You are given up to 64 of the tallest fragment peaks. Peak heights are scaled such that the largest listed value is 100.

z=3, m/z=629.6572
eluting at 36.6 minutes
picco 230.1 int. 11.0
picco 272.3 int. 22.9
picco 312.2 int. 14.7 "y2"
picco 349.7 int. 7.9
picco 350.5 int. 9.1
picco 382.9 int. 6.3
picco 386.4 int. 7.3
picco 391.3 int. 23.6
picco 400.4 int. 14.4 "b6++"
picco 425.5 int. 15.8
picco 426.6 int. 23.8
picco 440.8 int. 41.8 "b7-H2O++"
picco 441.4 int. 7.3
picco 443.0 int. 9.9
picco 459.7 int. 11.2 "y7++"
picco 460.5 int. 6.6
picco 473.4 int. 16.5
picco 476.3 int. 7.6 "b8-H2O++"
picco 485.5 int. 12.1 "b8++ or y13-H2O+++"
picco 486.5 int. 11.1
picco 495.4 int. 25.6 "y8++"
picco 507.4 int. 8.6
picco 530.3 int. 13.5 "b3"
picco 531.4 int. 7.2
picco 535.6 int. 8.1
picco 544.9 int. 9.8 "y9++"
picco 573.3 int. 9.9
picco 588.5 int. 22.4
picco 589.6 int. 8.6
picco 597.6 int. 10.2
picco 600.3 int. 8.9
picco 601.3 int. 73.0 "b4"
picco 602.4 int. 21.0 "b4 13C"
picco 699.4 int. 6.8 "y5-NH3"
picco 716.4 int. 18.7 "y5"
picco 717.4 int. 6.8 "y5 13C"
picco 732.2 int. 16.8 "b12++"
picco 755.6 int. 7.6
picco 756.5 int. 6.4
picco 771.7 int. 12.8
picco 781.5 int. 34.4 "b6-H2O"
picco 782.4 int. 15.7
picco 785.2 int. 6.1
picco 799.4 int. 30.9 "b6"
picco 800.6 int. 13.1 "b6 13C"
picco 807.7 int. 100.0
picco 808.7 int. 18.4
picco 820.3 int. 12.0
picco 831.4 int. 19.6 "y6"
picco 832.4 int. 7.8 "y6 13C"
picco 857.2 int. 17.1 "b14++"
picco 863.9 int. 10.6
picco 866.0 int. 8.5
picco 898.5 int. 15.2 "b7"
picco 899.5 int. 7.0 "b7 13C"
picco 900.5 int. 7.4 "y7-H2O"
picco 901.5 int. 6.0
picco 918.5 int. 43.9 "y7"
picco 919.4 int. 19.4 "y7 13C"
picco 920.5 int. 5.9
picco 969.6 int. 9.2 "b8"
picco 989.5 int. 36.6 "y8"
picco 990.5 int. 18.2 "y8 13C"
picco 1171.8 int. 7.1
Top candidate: [TMT6plex]-EGNAPTVASDQYLHR (near certain, 99%)
PTMs: a TMT 6/10/11-plex tag on the N-terminus | Chemical formula: C78[13C]4H128N23[15N]O27 | Error: +0.7 ppm | Bond coverage: 10 of 14 | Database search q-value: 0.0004 | Protein match: RNA helicase (PCAL00307_LOCUS13403, A0A7S4E8S1) | Position in protein: 363-377 | Taxon: Pelagomonas calceolata | Neutral mass: 1885.950 Da

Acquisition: The sample comes from Pelagomonas calceolata. Cell pellets lysed, proteins reduced, alkylated, trypsin digested, C18 desalted, TMT10plex labelled with pooled reference channels, five sets fractionated by high-pH C18 and analysed on an LTQ Orbitrap Velos. Sample conditions: strain: CCMP1756; material: cells; medium: Aquil synthetic seawater; mixed conditions: iron replete, deplete and resupply at high and low light, day and night, plus pooled reference; fraction: 9. Digestion of the proteins employed trypsin. Instrument = LTQ Orbitrap Velos; fragmentation = CID. Fragment masses are of low resolution, good to about 0.5 m/z.